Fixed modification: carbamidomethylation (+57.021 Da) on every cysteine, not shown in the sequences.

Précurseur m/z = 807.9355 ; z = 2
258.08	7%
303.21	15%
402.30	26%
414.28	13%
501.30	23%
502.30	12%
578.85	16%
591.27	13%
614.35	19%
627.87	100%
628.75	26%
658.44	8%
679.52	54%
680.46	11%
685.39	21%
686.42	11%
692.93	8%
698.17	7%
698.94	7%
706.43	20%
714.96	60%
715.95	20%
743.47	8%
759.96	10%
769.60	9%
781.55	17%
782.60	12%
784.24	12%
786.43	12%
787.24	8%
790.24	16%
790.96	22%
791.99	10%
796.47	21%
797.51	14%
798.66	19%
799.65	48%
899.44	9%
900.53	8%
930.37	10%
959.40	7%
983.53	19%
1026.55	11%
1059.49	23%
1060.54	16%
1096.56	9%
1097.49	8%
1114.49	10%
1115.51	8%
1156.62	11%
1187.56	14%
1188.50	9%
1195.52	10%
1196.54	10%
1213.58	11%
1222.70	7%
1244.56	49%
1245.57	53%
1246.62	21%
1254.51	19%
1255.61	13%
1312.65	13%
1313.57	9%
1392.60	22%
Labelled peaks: 714.96 [y14 2+], 679.52 [y13 2+], 1244.56 [y12], 402.30 [y4], 501.30 [y5], 1059.49 [y10], 685.39 [y7], 614.35 [y6], 1060.54 [y10 iso1], 303.21 [y3], 1187.56 [y11], 1312.65 [b13], 1213.58 [b12], 686.42 [y7 iso1], 1196.54 [b12-NH3], 1114.49 [b11], 1195.52 [b12-H2O], 930.37 [b9], 899.44 [y9], 1096.56 [b11-H2O], 1188.50 [y11 iso1], 1313.57 [b13 iso1], 1115.51 [b11 iso1], 258.08 [b3], 698.17 [b7-H2O]
Best candidate: SVAIGQCDVALVVGAR
Assignment confidence: near certain
Monoisotopic mass: 1613.8559 Da
Error: +0.3 ppm
Backbone bonds with an ion: 11 of 15
Protein match: 2-hydroxyacyl-CoA lyase (KP509_25G075700, A0A8T2RUJ0)
Location: 267-282
Organism: Ceratopteris richardii
Measured neutral mass: 1613.856 Da

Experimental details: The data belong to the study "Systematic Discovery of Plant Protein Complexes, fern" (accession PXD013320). Source organism: Ceratopteris richardii. The sample: run type: fraction series; material: frond extract; extract: native extract, size exclusion chromatography. Digestion enzyme: trypsin. Source instrument: Orbitrap Fusion. Expect fragment mass errors of up to 0.5 m/z.